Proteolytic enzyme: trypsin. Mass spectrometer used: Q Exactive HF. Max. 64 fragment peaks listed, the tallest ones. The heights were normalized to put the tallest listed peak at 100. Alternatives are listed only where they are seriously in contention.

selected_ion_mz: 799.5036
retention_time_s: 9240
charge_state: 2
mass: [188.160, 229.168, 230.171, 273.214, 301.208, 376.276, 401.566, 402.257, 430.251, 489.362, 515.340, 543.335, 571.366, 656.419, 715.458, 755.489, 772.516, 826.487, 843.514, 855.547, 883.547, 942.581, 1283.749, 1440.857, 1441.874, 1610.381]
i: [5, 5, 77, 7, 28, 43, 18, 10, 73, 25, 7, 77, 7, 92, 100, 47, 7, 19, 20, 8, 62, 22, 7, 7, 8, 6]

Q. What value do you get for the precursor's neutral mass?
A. Neutral mass: 1596.993 Da; formula: (m/z − 1.00728) × 2.

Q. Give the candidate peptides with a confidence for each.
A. [TMT6plex]-AELIVQPELK[TMT6plex] (0.99)

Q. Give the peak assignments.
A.
376.276  y1
489.362  y2
715.458  y4
843.514  y5
942.581  y6
301.208  b1
430.251  b2
543.335  b3
656.419  b4
755.489  b5
883.547  b6
826.487  y5-NH3
273.214  a1
402.257  a2
515.340  a3
855.547  a6
230.171  tag ion

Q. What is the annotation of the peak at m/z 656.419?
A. m/z 656.419: b4, the first 4 residues (AELI), charge 1+.

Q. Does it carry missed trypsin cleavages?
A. None present.

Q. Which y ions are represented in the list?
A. y1, y2, y4, y5 and y6.